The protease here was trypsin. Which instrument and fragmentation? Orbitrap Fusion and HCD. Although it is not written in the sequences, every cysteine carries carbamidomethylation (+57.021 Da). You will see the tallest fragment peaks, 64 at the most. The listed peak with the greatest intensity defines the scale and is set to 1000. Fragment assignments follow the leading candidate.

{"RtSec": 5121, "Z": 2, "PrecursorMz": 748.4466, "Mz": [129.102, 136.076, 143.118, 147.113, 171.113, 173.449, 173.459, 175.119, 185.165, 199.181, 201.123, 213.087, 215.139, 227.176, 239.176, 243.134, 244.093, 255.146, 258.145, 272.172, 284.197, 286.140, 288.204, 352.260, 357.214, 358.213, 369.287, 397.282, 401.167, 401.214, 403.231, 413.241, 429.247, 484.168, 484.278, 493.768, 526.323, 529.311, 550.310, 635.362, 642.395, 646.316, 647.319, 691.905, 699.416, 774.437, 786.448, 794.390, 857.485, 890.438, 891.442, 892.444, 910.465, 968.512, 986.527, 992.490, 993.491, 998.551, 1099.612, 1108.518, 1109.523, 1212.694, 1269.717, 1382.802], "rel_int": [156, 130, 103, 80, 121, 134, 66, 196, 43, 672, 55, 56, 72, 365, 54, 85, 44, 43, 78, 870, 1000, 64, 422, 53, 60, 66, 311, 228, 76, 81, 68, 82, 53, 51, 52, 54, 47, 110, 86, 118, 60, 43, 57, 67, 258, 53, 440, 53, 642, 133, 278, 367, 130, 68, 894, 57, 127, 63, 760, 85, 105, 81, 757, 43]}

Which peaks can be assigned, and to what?
175.119 y1
272.172 y2
401.214 y3
529.311 y4
642.395 y5
699.416 y6
786.448 y7
857.485 y8
429.247 y8^2
986.527 y9
493.768 y9^2
1099.612 y10
550.310 y10^2
1212.694 y11
1269.717 y12
635.362 y12^2
1382.802 y13
691.905 y13^2
227.176 b2
284.197 b3
397.282 b4
255.146 y2-17
968.512 y9-18
199.181 a2
369.287 a4
143.118 int IG-28
171.113 int IG
215.139 int LE-28
243.134 int LE
258.145 int KE
413.241 int GLLE

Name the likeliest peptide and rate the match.
IIGLLEASGIKEPR (0.99)

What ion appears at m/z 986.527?
The peak at m/z 986.527 is y9: the last 9 residues (EASGIKEPR), charge 1+.

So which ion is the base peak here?
m/z: 284.197 | Ion: b3 | Description: the first 3 residues (IIG), charge 1+

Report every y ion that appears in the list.
y1, y2, y3, y4, y5, y6, y7, y8, y9, y10, y11, y12 and y13.

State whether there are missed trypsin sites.
The peptide has 1, after K11.